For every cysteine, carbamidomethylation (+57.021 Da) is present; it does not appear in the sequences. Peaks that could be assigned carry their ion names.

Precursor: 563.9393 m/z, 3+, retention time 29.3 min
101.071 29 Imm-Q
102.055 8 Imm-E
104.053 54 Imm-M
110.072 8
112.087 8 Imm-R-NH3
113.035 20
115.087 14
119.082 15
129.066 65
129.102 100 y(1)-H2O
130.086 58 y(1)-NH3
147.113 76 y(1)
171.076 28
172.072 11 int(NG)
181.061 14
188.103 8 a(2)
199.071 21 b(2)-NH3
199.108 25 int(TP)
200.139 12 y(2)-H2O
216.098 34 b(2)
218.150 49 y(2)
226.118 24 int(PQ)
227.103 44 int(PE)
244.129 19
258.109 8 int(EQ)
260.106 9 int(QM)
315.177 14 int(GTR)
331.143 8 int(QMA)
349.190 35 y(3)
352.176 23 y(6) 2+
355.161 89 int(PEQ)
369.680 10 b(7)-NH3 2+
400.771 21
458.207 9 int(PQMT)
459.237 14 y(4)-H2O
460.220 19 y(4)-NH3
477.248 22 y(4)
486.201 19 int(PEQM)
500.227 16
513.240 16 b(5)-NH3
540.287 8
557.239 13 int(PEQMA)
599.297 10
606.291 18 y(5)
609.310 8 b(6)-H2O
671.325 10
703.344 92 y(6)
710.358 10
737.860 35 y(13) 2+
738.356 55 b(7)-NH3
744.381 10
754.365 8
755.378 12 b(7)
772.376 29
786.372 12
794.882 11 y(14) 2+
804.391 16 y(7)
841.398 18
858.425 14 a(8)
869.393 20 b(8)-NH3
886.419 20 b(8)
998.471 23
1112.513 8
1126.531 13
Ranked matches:
1. TNGTRPQMTPEQMAK (0.99)
Modified residues: none; Theoretical neutral mass: 1688.7974 Da; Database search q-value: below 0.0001; From protein: Unconventional myosin-VI (Myo6, V9GX76); Location: 1046-1060; Residues the ladder does not order: G3-Q7

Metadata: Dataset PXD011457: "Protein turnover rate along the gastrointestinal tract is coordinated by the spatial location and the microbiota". Taxon: Mus musculus. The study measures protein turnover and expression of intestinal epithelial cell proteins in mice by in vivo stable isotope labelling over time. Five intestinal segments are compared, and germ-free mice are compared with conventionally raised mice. Conditions of this sample: fraction: SAX fraction pH 11. Digested with trypsin. Peptide fragmentation: HCD.